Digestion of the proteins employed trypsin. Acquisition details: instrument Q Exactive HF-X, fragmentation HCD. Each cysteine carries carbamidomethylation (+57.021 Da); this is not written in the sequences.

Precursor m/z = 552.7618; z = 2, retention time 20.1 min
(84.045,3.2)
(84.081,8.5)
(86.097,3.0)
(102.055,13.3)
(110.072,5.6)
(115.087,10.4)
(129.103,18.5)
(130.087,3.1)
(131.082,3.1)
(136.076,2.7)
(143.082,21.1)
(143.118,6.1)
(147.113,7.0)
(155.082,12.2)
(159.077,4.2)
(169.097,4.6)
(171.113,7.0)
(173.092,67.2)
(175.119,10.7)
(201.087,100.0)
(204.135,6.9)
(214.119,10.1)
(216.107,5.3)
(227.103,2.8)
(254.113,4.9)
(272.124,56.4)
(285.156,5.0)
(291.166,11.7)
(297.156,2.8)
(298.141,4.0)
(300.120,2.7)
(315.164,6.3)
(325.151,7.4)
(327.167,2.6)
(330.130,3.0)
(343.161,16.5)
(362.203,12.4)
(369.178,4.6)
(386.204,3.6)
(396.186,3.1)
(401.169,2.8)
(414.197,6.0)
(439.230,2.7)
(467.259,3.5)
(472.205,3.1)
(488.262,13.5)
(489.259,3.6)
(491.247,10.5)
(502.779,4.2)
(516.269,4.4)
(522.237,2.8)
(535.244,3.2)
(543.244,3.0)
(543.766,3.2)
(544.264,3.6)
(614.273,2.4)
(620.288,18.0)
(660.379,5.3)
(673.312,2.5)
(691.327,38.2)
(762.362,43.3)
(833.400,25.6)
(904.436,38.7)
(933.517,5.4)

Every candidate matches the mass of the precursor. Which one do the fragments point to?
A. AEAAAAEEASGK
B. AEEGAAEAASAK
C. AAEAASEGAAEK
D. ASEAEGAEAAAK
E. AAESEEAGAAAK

A, peptide AEAAAAEEASGK. For the b and y ions, the match counts are 15 for A, 4 for B, 8 for C, 3 for D and 4 for E.

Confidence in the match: 99%
Annotation: 84.045 imm(E-H2O), 84.081 imm(K-NH3), 102.055 imm(E), 115.087 internal AA-CO, 129.103 y1-H2O, 130.087 y1-NH3, 131.082 internal AS-CO, 143.082 internal AA, 147.113 y1, 159.077 internal AS, 173.092 a2, 201.087 b2, 204.135 y2, 214.119 internal AAA, 254.113 b3-H2O, 272.124 b3, 285.156 internal AAAA, 291.166 y3, 315.164 a4, 325.151 b4-H2O, 330.130 internal AEE, 343.161 b4, 362.203 y4, 386.204 a5, 396.186 b5-H2O, 401.169 internal AAEE, 414.197 b5, 491.247 y5, 614.273 b7, 620.288 y6, 673.312 y7-H2O, 691.327 y7, 762.362 y8, 833.400 y9, 904.436 y10